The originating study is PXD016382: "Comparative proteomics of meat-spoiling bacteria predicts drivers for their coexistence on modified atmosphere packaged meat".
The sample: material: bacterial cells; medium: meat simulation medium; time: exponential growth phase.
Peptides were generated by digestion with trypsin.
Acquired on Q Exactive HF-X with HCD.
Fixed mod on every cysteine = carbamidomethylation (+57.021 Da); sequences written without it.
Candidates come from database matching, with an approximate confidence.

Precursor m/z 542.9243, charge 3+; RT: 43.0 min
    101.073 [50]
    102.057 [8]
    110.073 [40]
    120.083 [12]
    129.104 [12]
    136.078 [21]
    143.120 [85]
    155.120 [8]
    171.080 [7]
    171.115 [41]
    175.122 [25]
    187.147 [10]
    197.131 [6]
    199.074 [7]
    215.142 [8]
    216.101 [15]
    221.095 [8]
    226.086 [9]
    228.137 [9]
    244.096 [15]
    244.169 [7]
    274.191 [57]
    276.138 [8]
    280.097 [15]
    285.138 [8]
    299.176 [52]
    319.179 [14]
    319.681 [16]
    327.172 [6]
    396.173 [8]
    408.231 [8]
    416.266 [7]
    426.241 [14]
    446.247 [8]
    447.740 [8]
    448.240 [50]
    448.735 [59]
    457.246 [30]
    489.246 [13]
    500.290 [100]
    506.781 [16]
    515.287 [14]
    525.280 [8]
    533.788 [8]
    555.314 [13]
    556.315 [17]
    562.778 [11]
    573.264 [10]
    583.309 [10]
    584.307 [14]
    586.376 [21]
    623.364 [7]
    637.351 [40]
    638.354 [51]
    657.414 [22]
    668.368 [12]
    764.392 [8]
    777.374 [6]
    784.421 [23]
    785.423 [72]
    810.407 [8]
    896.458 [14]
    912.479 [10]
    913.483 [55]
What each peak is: 110.073 = imm. H, 120.083 = imm. F, 136.078 = imm. Y, 175.122 = y1, 216.101 = a2, 226.086 = b2-H2O, 244.096 = b2, 562.778 = y10++, 573.264 = y5
Match: NETSAFGAYLHM[+15.9949]GGR
ID confidence: 90%
Theoretical neutral mass: 1625.7256 Da
Precursor error: +15.6 ppm
Share of listed intensity explained: 12%
Bond coverage: 4 of 14
From protein: Elongation factor Ts (tsf, A0A1D2K631)
Position in protein: 148-162
Taxon: Brochothrix thermosphacta
Neutral mass: 1625.751 Da